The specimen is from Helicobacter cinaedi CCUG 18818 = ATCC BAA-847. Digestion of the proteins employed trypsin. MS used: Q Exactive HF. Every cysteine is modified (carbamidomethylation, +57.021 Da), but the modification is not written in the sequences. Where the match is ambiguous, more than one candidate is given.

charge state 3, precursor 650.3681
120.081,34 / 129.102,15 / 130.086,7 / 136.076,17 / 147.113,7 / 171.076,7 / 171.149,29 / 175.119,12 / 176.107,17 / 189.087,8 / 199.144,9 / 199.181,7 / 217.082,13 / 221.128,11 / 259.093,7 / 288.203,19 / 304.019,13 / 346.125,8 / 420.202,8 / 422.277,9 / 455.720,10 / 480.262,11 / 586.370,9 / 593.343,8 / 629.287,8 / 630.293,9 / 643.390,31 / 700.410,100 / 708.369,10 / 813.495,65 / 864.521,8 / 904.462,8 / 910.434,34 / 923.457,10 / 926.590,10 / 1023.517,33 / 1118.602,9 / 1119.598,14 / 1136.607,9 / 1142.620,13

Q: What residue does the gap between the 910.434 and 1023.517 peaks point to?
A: The gap equals 113.083 and corresponds to leucine or isoleucine (L/I), which has a residue mass of 113.084.

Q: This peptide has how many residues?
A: Residue count: 19.

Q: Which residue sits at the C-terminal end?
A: Arginine [R].

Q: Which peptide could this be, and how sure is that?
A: M[+15.9949]KVVYSDALIIGGGLAGLR
Conf.: almost certain

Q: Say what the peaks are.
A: 136.08 imm Y; 171.15 int(VV-CO); 175.12 y1; 199.14 int(VV); 288.20 y2; 420.20 b7 2+; 455.72 b8 2+; 586.37 y6; 643.39 y7; 700.41 y8; 813.50 y9; 910.43 b8; 1023.52 b9; 1118.60 b10-H2O; 1136.61 b10

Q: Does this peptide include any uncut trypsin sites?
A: Yes, 1; the enzyme did not cut after K2.

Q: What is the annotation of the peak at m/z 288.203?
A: The ion at m/z 288.203 is y2, corresponding to the last 2 residues (LR), charge 1+.